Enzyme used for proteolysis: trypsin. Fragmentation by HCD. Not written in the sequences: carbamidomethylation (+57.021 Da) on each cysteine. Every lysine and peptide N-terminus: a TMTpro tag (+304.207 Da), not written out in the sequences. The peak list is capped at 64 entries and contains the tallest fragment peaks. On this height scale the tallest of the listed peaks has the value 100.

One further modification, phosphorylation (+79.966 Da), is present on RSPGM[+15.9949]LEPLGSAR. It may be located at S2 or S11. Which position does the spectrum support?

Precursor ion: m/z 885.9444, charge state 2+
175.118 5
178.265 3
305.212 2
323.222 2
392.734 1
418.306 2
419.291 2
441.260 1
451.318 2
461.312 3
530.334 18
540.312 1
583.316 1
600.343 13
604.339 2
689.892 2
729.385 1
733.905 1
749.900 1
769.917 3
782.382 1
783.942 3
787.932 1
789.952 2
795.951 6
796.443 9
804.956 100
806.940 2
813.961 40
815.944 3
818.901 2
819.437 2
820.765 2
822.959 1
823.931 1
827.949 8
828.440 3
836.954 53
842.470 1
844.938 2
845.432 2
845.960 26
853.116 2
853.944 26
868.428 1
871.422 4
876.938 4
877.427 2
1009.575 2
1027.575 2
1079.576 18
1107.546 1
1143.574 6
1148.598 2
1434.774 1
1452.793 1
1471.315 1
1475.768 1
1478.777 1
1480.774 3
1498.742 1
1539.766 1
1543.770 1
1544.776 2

The modification is located at S2, i.e. RS[+79.9663]PGM[+15.9949]LEPLGSAR. S2, not S11, is consistent with y6 at 600.343, y8 at 842.470 and y11 at 1143.574.

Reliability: very high
Matched peaks: y1 175.118; whole tag 305.212; b1 461.312; b2-H3PO4 530.334; y6-NH3 583.316; y6 600.343; y7 729.385; b12-H3PO4²⁺ 749.900; b4 782.382; prec-H3PO4²⁺ 836.954; y8 842.470; prec-CH4SO²⁺ 853.944; prec-H2O²⁺ 876.938; prec-NH3²⁺ 877.427; y11-CH4SO 1079.576; b7-CH4SO 1107.546; y11 1143.574